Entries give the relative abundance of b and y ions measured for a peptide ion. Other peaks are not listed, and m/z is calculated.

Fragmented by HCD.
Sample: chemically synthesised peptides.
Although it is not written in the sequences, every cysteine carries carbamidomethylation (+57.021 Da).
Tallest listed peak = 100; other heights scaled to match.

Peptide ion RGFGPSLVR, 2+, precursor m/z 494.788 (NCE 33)
175.119	100	y1+
214.130	2	b2+
274.187	5	y2+
286.182	3	y5++
314.692	3	y6++
387.271	3	y3+
407.732	2	b8++
418.220	9	b4+
571.356	11	y5+
602.305	32	b6+
628.378	23	y6+
715.389	71	b7+
775.446	18	y7+
814.457	51	b8+
832.468	68	y8+

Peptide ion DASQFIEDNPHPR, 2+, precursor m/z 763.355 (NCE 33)
175.119	10	y1+
187.071	54	b2+
272.172	77	y2+
274.103	17	b3+
402.162	18	b4+
409.231	10	y3+
506.283	55	y4+
549.230	30	b5+
562.778	5	y9++
620.326	73	y5+
626.807	3	y10++
662.314	4	b6+
670.323	7	y11++
705.842	2	y12++
735.353	39	y6+
791.357	2	b7+
864.396	100	y7+
977.480	96	y8+
1124.548	80	y9+
1252.607	8	y10+
1254.539	4	b11+
1339.639	4	y11+

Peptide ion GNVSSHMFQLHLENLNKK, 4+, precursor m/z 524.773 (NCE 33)
147.113	35	y1+
172.072	73	b2+
271.140	7	b3+
275.208	9	y2+
389.251	10	y3+
429.756	3	y7++
498.285	22	y8++
502.335	2	y4+
551.296	67	y13+++
554.827	9	y9++
580.307	58	y14+++
609.317	100	y15+++
616.378	13	y5+
618.857	7	y10++
619.790	3	b11++
642.340	30	y16+++
692.391	41	y11++
745.420	28	y6+
757.911	48	y12++
826.440	14	y13++
858.504	37	y7+
869.956	9	y14++
913.473	6	y15++
995.563	14	y8+
1108.647	6	y9+

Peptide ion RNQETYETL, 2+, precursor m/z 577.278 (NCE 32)
132.102	24	y1+
233.150	53	y2+
264.630	2	b4++
271.151	3	b2+
315.154	4	b5++
362.192	1	y3+
399.210	5	b3+
511.731	5	b8++
528.253	22	b4+
629.300	51	b5+
792.363	59	b6+
921.406	100	b7+
1022.454	16	b8+

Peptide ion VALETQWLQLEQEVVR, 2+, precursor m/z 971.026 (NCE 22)
171.113	3	b2+
175.119	33	y1+
274.187	35	y2+
284.197	8	b3+
373.256	21	y3+
413.239	23	b4+
502.298	28	y4+
514.287	16	b5+
630.357	43	y5+
642.346	40	b6+
714.386	3	y11++
759.400	61	y6+
764.910	15	y12++
828.425	54	b7+
829.431	25	y13++
872.484	66	y7+
885.973	36	y14++
921.491	3	y15++
941.509	57	b8+
1000.542	100	y8+
1069.568	39	b9+
1113.626	86	y9+
1182.652	33	b10+
1299.706	64	y10+
1311.694	23	b11+
1427.764	17	y11+
1439.753	8	b12+
1528.812	15	y12+
1568.796	7	b13+
1667.864	7	b14+
1766.932	6	b15+

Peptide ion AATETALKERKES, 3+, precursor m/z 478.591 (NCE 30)
143.081	16	b2+
244.129	3	b3+
388.717	2	y6++
445.259	1	y7++
458.243	4	b9++
480.777	8	y8++
519.289	3	y4+
531.301	29	y9++
595.822	24	y10++
646.346	100	y11++
648.331	6	y5+
681.865	31	y12++
776.426	6	y6+
889.510	4	y7+
960.547	2	y8+
1061.595	4	y9+